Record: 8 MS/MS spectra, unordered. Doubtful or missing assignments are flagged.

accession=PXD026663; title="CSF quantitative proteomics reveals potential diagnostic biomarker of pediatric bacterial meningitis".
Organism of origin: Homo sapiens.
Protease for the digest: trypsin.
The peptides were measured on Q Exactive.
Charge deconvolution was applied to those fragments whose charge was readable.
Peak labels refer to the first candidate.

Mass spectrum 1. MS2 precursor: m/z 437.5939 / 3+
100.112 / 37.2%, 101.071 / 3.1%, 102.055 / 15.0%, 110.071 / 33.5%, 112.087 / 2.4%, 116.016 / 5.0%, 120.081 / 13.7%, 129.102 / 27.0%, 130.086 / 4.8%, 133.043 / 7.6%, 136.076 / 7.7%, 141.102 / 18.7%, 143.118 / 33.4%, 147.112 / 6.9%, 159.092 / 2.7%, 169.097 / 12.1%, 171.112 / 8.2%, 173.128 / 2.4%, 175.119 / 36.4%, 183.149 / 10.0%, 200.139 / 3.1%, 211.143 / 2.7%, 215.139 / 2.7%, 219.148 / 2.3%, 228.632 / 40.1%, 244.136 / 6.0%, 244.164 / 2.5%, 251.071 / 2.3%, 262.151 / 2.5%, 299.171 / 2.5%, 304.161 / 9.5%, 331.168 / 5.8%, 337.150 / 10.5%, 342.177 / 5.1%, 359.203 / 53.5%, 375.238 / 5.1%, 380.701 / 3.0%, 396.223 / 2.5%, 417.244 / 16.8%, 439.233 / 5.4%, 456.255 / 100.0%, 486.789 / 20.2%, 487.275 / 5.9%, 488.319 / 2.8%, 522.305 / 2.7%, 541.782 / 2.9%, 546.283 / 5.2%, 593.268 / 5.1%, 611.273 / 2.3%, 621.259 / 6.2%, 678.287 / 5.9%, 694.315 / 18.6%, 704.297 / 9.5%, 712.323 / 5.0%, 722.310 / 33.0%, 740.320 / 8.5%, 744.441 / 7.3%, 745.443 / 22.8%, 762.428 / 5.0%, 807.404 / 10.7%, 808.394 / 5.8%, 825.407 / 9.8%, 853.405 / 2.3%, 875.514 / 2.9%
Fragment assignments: {"147.11": "y1 +K", "762.43": "y6", "875.51": "y7 +I", "486.79": "y8++ +P", "522.31": "y9++ +A", "171.11": "b2 +GL", "129.10": "y1-H2O", "130.09": "y1-NH3", "143.12": "a2", "102.06": "E immonium"}
Shortlist:
1) GLPAPIEK(cam)TISK	very low, 25%
2) GLPAPIE(cam)KTISK	very low, 15%
The doubt is over which residue is modified.

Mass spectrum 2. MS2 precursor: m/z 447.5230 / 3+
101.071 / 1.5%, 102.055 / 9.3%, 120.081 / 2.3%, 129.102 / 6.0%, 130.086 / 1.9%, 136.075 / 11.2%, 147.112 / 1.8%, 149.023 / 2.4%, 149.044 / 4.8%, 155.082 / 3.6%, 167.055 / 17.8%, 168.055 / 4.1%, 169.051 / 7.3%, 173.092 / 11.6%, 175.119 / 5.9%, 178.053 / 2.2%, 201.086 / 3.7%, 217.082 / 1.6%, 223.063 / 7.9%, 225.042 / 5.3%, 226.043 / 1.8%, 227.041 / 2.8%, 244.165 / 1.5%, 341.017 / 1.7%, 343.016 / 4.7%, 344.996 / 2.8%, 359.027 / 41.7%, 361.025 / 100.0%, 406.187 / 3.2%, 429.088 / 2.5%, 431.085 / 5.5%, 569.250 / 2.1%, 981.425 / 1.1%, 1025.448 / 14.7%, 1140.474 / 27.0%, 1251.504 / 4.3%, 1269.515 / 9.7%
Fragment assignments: {"175.12": "y1 +R", "406.19": "y3 +C(cam)A", "569.25": "y4 +Y", "1140.47": "y9", "1269.52": "y10 +E", "201.09": "b2 +AE", "1251.50": "y10-H2O", "173.09": "a2", "102.06": "E immonium", "136.08": "Y immonium"}
Shortlist:
1) AEDTAVYYC(cam)AR with a sodium ion in place of a proton (+21.982 Da) (unlocalised)	high, 90%

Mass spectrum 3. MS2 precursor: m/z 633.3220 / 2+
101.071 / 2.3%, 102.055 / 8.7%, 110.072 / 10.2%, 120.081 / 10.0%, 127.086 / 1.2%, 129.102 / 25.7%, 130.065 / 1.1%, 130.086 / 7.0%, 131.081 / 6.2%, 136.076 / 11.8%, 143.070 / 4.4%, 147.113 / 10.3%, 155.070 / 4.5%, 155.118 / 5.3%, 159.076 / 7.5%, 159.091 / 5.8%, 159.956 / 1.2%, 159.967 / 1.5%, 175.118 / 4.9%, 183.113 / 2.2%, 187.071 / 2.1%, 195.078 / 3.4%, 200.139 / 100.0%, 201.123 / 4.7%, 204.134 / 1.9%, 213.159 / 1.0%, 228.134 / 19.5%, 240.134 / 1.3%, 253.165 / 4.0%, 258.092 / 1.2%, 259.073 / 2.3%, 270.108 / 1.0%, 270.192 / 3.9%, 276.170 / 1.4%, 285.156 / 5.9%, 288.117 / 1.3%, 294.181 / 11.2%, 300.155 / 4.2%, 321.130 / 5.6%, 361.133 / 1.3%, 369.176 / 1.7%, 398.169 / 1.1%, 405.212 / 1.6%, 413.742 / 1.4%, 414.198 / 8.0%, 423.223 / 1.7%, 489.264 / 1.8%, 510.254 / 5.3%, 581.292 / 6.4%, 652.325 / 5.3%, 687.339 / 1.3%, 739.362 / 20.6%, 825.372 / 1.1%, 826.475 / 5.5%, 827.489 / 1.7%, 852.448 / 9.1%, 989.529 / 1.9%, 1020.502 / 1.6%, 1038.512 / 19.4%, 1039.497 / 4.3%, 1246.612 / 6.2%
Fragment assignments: {"147.11": "y1 +K", "294.18": "y2 +F", "423.22": "y3 +E", "510.25": "y4 +S", "581.29": "y5 +A", "652.33": "y6 +A", "739.36": "y7 +S", "852.45": "y8 +I", "1038.51": "y10 +GE", "228.13": "b2 +(cam)-GL", "285.16": "b3 +G", "414.20": "b4 +E", "129.10": "y1-H2O", "130.09": "y1-NH3", "276.17": "y2-H2O", "405.21": "y3-H2O", "1020.50": "y10-H2O", "200.14": "a2", "131.08": "internal SA-CO", "159.08": "internal SA", "183.11": "internal IS-H2O", "187.07": "internal GE", "201.12": "internal IS", "270.11": "internal ASE-H2O", "288.12": "internal ASE", "300.16": "internal LGE", "102.06": "E immonium", "120.08": "F immonium"}
Shortlist:
1) (cam)-GLGEISAASEFK	moderate, 70%

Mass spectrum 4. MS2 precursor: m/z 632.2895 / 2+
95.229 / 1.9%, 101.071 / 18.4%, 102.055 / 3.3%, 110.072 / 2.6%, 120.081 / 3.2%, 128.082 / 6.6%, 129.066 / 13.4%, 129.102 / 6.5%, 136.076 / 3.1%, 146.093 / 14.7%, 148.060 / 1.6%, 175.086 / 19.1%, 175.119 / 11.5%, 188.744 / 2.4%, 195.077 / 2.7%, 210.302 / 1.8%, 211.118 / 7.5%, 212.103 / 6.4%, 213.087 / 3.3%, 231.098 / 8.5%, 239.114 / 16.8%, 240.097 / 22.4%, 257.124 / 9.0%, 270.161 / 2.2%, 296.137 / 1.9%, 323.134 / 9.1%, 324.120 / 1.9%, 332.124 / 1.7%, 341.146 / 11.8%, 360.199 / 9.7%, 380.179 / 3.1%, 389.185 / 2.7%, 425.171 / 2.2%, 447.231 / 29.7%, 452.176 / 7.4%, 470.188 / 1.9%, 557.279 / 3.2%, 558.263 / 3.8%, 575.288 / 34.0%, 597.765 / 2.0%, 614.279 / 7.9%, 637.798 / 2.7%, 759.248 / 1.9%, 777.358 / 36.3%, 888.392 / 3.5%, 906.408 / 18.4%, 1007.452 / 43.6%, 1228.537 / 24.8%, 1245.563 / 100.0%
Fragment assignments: {"175.12": "y1 +R", "360.20": "y3 +GQ", "447.23": "y4 +S", "575.29": "y5 +Q", "777.36": "y6 +W(ox)", "389.19": "y6++", "906.41": "y7 +E", "1007.45": "y8 +T", "257.12": "b2 +QQ", "557.28": "y5-H2O", "558.26": "y5-NH3", "380.18": "y6-H2O++", "888.39": "y7-H2O", "239.11": "b2-H2O", "240.10": "b2-NH3", "341.15": "b3-NH3", "470.19": "b4-NH3", "101.07": "a1", "213.09": "internal TE-H2O", "231.10": "internal TE", "332.12": "internal EW(ox)", "102.06": "E immonium"}
Shortlist:
1) QQTEW(ox)QSGQR	high, 90%
Explained intensity: 54%
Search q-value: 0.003

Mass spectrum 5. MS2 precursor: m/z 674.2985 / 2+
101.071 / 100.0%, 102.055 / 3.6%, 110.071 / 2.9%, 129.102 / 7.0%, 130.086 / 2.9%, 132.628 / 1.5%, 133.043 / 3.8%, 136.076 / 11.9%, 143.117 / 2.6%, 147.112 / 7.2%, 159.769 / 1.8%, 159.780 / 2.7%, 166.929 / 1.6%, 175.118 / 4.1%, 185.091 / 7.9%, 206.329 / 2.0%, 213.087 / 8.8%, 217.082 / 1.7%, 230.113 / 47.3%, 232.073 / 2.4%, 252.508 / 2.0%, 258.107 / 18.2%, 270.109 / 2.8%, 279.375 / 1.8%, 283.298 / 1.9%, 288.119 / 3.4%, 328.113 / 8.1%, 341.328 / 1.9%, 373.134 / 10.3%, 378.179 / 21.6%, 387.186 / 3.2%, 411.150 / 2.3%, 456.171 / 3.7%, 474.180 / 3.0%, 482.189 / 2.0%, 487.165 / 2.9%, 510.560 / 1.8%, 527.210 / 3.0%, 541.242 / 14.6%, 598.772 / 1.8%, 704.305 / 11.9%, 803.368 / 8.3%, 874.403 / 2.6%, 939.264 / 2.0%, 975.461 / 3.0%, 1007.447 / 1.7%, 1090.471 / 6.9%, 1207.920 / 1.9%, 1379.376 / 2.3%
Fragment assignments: {"147.11": "y1 +K", "378.18": "y3 +C(cam)A", "541.24": "y4 +Y", "704.31": "y5 +Y", "803.37": "y6 +V", "874.40": "y7 +A", "975.46": "y8 +T", "258.11": "b2 +(cam)-AE", "373.13": "b3 +D", "474.18": "b4 +T", "129.10": "y1-H2O", "130.09": "y1-NH3", "456.17": "b4-H2O", "527.21": "b5-H2O", "101.07": "a1", "230.11": "a2", "217.08": "internal DT", "232.07": "internal C(cam)A", "270.11": "internal DTA-H2O", "288.12": "internal DTA", "387.19": "internal DTAV", "487.17": "internal YYC(cam)", "102.06": "E immonium", "133.04": "C(cam) immonium", "136.08": "Y immonium"}
Shortlist:
1) (cam)-AEDTAVYYC(cam)AK	low, 60%
2) AE(cam)DTAVYYC(cam)AK	very low, 15%
The doubt is over which residue is modified.

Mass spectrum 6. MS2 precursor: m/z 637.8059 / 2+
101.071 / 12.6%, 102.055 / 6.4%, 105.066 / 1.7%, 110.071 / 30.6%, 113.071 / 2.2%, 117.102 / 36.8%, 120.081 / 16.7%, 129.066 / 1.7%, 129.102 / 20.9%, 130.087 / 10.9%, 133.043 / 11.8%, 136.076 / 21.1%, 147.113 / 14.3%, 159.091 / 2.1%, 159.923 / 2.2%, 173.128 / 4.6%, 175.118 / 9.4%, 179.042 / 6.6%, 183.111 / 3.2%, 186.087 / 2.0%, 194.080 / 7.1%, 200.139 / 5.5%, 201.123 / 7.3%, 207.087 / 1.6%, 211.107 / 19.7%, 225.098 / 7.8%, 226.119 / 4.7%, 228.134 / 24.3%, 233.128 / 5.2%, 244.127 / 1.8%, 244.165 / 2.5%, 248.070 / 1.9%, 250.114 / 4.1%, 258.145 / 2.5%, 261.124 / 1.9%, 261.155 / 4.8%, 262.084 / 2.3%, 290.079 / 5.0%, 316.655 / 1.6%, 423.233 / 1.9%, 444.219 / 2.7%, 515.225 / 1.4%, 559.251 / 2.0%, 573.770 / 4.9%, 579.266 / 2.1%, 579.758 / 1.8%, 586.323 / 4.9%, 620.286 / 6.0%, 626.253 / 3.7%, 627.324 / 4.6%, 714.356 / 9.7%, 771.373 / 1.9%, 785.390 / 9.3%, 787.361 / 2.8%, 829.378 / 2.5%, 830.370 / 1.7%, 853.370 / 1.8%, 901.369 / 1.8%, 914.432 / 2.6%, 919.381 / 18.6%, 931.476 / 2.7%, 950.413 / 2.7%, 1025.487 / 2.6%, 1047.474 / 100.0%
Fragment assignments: {"147.11": "y1 +K", "559.25": "y4 +D(na)FQ", "787.36": "y6 +LD", "950.41": "y7 +Y", "1047.47": "y8 +P", "228.13": "b2 +VQ", "853.37": "b7", "129.10": "y1-H2O", "130.09": "y1-NH3", "258.15": "y2-NH3", "579.27": "y9-H2O++", "579.76": "y9-NH3++", "211.11": "b2-NH3", "200.14": "a2", "226.12": "internal QP", "233.13": "internal PY-CO", "261.12": "internal PY", "101.07": "Q immonium", "120.08": "F immonium", "136.08": "Y immonium"}
Shortlist:
1) VQPYLDDFQK with a sodium ion in place of a proton (+21.982 Da); the site is not settled	high, 90%

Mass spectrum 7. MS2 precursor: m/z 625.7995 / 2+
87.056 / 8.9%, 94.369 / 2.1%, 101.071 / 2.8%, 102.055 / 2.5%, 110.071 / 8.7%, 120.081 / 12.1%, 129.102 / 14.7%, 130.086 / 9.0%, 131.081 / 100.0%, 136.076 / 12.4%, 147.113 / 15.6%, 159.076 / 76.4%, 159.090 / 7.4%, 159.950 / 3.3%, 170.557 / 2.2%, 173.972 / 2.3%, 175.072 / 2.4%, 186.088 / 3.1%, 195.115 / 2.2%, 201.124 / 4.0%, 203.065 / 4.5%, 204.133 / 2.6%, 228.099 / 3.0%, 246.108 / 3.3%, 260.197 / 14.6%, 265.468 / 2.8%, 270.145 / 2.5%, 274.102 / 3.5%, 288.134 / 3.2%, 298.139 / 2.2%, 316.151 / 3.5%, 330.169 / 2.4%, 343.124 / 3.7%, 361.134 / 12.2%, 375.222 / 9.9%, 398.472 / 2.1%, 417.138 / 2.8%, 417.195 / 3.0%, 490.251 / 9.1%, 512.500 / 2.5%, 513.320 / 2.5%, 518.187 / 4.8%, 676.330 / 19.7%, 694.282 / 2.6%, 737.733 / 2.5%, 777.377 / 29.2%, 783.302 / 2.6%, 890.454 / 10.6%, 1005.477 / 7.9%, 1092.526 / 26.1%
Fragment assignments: {"147.11": "y1 +K", "260.20": "y2 +L", "375.22": "y3 +N(deam)", "490.25": "y4 +D", "676.33": "y5 +W", "777.38": "y6 +T", "890.45": "y7 +L", "1005.48": "y8 +D", "1092.53": "y9 +S", "159.08": "b2 +SA", "246.11": "b3 +S", "361.13": "b4 +D", "129.10": "y1-H2O", "130.09": "y1-NH3", "228.10": "b3-H2O", "343.12": "b4-H2O", "131.08": "a2", "175.07": "internal SD-CO", "203.07": "internal SD", "274.10": "internal ASD", "288.13": "internal TW", "298.14": "internal SDL-H2O", "316.15": "internal SDL", "330.17": "internal DLT", "417.14": "internal WDN(deam)", "417.20": "internal SDLT", "518.19": "internal TWDN(deam)", "159.09": "W immonium"}
Shortlist:
1) SASDLTWDN(deam)LK	very high, 99%
Explained intensity: 82%
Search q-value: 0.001

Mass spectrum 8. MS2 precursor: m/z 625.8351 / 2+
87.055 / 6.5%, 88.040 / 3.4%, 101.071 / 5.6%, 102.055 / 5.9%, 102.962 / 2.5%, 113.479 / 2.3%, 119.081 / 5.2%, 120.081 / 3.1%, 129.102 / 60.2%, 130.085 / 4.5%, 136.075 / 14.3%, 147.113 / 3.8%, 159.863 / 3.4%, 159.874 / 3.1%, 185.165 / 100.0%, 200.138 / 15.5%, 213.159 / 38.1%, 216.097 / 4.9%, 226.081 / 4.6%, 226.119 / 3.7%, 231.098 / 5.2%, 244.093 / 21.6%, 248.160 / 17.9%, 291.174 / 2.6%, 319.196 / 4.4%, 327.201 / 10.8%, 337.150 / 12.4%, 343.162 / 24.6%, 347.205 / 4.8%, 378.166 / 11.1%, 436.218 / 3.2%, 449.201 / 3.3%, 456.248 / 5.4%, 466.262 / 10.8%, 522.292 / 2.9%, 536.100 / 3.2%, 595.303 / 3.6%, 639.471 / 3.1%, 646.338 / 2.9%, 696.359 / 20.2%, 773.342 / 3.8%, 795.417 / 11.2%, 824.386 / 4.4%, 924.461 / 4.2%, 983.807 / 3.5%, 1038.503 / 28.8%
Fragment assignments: {"248.16": "y2 +KT", "319.20": "y3 +A", "466.26": "y4 +F", "595.30": "y5 +E", "696.36": "y6 +T", "795.42": "y7 +V", "924.46": "y8 +E", "1038.50": "y9 +N", "213.16": "b2 +LV", "327.20": "b3 +N", "456.25": "b4 +E", "102.06": "y1-H2O", "185.17": "a2", "200.14": "internal AK", "216.10": "internal NE-CO", "226.08": "internal NE-H2O", "231.10": "internal TE", "244.09": "internal NE", "343.16": "internal VNE", "347.21": "internal FAK", "378.17": "internal TEF", "449.20": "internal TEFA", "87.06": "N immonium", "120.08": "F immonium"}
Shortlist:
1) LVNEVTEFAKT	very high, 99%
Explained intensity: 70%
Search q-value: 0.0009
Cleavage: one end was not made by the enzyme